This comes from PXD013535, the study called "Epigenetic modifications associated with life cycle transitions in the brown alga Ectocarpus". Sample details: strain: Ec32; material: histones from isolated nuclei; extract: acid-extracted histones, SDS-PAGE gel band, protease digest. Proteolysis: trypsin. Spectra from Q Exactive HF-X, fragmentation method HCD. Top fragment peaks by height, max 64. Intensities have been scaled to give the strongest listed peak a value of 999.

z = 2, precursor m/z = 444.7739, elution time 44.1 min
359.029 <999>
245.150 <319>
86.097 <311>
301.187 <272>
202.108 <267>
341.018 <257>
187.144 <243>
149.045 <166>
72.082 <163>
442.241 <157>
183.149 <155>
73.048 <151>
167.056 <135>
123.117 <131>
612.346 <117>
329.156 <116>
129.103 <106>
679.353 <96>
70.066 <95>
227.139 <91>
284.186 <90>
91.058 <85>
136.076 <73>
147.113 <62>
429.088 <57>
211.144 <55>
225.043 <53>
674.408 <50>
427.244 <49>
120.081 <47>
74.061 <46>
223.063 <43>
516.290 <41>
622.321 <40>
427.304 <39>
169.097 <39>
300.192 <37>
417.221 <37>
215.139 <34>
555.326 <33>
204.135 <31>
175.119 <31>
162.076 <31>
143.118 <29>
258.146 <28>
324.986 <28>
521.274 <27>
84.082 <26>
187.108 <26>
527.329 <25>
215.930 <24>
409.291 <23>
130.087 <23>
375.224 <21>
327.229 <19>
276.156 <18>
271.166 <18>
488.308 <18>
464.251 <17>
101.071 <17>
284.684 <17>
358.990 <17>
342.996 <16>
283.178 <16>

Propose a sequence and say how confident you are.
TISVLVEK (99%)

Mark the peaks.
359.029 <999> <unassigned>
245.150 <319> <unassigned>
86.097 <311> <L/I immonium>
301.187 <272> <unassigned>
202.108 <267> <unassigned>
341.018 <257> <unassigned>
187.144 <243> <a2>
149.045 <166> <unassigned>
72.082 <163> <V immonium>
442.241 <157> <unassigned>
183.149 <155> <unassigned>
73.048 <151> <unassigned>
167.056 <135> <unassigned>
123.117 <131> <unassigned>
612.346 <117> <unassigned>
329.156 <116> <unassigned>
129.103 <106> <y1-H2O>
679.353 <96> <unassigned>
70.066 <95> <unassigned>
227.139 <91> <unassigned>
284.186 <90> <unassigned>
91.058 <85> <unassigned>
136.076 <73> <unassigned>
147.113 <62> <y1>
429.088 <57> <unassigned>
211.144 <55> <unassigned>
225.043 <53> <unassigned>
674.408 <50> <y6>
427.244 <49> <unassigned>
120.081 <47> <unassigned>
74.061 <46> <a1>
223.063 <43> <unassigned>
516.290 <41> <unassigned>
622.321 <40> <unassigned>
427.304 <39> <unassigned>
169.097 <39> <unassigned>
300.192 <37> <unassigned>
417.221 <37> <unassigned>
215.139 <34> <b2>
555.326 <33> <unassigned>
204.135 <31> <unassigned>
175.119 <31> <unassigned>
162.076 <31> <unassigned>
143.118 <29> <unassigned>
258.146 <28> <y2-H2O>
324.986 <28> <unassigned>
521.274 <27> <unassigned>
84.082 <26> <K-NH3 immonium>
187.108 <26> <unassigned>
527.329 <25> <unassigned>
215.930 <24> <unassigned>
409.291 <23> <unassigned>
130.087 <23> <y1-NH3>
375.224 <21> <y3>
327.229 <19> <unassigned>
276.156 <18> <y2>
271.166 <18> <unassigned>
488.308 <18> <y4>
464.251 <17> <unassigned>
101.071 <17> <unassigned>
284.684 <17> <unassigned>
358.990 <17> <unassigned>
342.996 <16> <unassigned>
283.178 <16> <unassigned>
Probably mixed in: RGDLIGVTGYPGK (3+), giving y2 204.14, y3 301.19, b3 329.16, b4 442.24, y4 464.25, y5 521.27, b5 555.33, b6 612.35, y6 622.32